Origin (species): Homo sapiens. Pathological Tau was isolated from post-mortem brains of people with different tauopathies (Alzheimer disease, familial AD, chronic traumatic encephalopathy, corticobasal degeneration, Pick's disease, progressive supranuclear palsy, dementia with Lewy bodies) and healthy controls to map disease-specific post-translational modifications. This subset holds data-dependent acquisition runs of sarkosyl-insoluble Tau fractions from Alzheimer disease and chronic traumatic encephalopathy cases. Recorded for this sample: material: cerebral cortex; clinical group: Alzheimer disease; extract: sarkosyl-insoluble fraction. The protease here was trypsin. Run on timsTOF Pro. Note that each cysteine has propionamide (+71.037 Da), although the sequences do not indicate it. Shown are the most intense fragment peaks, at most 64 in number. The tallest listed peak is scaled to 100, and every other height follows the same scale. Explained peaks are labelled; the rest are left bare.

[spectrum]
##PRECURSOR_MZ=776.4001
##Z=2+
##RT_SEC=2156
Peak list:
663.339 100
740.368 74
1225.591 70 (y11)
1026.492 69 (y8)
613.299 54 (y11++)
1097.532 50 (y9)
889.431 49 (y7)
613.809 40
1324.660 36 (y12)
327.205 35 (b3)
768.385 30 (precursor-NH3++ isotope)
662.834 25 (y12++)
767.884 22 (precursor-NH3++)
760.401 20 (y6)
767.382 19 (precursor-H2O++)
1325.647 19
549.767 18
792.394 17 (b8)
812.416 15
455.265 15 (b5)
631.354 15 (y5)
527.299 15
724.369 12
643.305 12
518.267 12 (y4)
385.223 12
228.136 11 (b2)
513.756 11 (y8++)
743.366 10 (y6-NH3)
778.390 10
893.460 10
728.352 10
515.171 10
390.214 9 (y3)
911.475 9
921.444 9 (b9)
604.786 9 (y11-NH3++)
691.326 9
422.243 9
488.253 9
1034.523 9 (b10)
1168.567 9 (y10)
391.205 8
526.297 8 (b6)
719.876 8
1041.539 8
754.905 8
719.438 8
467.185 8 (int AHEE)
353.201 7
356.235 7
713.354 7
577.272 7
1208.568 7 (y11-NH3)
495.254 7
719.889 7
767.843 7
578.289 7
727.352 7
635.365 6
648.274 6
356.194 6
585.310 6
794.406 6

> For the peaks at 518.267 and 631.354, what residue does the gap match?
The gap amounts to 113.087; the matching residue is leucine or isoleucine (L/I) at residue mass 113.084.

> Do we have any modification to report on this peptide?
No, none to report.

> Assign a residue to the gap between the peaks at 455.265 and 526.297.
The difference is 71.032, which corresponds to alanine (A), residue mass 71.037.

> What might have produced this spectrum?
NLVGAAHEELQQSR
ID confidence: near certain, 99%